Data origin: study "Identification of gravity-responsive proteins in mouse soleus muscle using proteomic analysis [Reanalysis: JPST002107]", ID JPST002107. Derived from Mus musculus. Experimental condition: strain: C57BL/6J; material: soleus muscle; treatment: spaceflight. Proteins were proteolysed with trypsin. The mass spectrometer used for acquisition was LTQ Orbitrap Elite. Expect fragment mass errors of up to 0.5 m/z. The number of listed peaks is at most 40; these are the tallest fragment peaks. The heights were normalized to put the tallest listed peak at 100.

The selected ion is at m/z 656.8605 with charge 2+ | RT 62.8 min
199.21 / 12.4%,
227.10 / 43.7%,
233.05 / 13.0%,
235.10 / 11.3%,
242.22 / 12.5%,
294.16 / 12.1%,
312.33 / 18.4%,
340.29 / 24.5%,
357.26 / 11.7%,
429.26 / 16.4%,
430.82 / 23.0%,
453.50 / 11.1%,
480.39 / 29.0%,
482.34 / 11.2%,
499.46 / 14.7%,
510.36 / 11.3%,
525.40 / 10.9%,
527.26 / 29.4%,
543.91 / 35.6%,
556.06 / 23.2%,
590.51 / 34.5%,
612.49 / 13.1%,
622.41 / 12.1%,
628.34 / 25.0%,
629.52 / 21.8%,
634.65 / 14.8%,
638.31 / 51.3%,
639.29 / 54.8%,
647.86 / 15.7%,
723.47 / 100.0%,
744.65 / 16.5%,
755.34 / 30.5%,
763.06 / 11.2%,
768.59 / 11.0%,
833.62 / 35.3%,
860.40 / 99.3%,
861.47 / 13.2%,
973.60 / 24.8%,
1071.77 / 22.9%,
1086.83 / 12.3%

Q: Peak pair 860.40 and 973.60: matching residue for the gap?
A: The two peaks differ by 113.20; this matches leucine or isoleucine (L/I), residue mass 113.08.

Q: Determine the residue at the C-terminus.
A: Lysine, i.e. K.

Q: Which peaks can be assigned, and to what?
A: {"y(4)": 480.39, "y(7) +GAD": 723.47, "y(8) +H": 860.40, "y(8)²⁺": 430.82, "y(9) +L": 973.60, "y(10)²⁺ +L": 543.91, "b(2) +LL": 227.10, "b(3) +L": 340.29, "b(4) +L": 453.50, "b(5) +H": 590.51, "b(8) +GAD": 833.62, "a(2)": 199.21, "a(3)": 312.33, "precursor-H2O²⁺": 647.86, "y(8) M+1": 861.47}

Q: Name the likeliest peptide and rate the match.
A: LLLLHGADMMAK (very high)

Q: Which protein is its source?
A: Ankyrin repeat domain-containing protein 2 (Ankrd2, Q9WV06), residues 267 to 278.

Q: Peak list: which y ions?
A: y4, y7, y8, y9 and y10.

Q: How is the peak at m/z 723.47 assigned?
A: What appears at m/z 723.47 is y(7), namely the last 7 residues (GADMMAK), charge 1+.